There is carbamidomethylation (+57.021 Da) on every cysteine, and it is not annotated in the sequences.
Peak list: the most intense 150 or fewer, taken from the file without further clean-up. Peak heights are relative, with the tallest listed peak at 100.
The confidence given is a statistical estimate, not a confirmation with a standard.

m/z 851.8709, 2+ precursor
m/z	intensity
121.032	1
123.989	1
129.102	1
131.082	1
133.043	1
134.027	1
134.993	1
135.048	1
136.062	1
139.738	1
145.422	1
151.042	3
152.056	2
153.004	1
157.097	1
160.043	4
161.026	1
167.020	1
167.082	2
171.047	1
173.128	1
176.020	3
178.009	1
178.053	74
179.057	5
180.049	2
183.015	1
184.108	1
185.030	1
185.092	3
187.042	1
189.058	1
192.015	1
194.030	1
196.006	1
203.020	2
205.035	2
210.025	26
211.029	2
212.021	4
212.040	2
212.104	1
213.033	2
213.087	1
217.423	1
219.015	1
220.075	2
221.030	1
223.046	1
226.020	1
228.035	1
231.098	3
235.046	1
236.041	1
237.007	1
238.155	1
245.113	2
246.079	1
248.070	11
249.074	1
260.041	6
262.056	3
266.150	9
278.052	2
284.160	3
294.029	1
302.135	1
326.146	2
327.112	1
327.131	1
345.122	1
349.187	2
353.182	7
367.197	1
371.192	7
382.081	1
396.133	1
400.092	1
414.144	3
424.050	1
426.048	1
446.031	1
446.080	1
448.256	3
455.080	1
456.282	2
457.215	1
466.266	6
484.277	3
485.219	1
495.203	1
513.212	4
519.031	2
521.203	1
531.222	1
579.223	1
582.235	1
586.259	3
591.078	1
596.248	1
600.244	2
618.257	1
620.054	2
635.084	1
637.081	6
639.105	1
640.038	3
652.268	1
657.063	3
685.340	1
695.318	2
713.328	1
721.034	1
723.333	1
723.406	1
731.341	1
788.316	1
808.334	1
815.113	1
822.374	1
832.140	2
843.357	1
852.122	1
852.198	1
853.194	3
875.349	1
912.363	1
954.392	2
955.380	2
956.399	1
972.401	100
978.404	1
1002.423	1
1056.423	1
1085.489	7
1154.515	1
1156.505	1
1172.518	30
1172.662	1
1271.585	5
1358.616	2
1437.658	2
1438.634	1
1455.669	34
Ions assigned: 457.215 (y3), 586.259 (y4), 788.316 (y6), 875.349 (y7), 972.401 (y8), 1085.489 (y9), 1172.518 (y10), 1271.585 (y11), 1358.616 (y12), 1455.669 (y13), 248.070 (b2), 345.122 (b3), 531.222 (b5), 618.257 (b6), 731.341 (b7), 954.392 (y8-H2O), 955.380 (y8-NH3), 1154.515 (y10-H2O), 1437.658 (y13-H2O), 1438.634 (y13-NH3), 327.112 (b3-H2O), 414.144 (b4-H2O), 513.212 (b5-H2O), 600.244 (b6-H2O), 713.328 (b7-H2O), 220.075 (a2), 843.357 (precursor-NH3^2), 157.097 (PS-CO internal), 167.082 (PS-H2O internal), 185.092 (PS internal), 266.150 (PSV-H2O internal), 284.160 (PSV internal), 371.192 (PSVS internal), 484.277 (PSVSI internal), 133.043 (imm. C(cam)), 249.074 (b2 13C)
First choice: SCPSVSIPSSDEH(ox)RE
Assignment confidence: 70%
Next best: another sequence or form - 30%
Neutral mass: 1701.727 Da

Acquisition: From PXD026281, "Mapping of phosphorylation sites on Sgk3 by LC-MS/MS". This sample is of Homo sapiens origin. The sample: strain: Sf9 insect cells (expression host); material: purified recombinant Sgk3 protein; extract: GluC digest. The digesting enzyme was Glu-C. Analysis was carried out on Q Exactive. Fragments with a clear isotope pattern were recalculated as singly charged ions.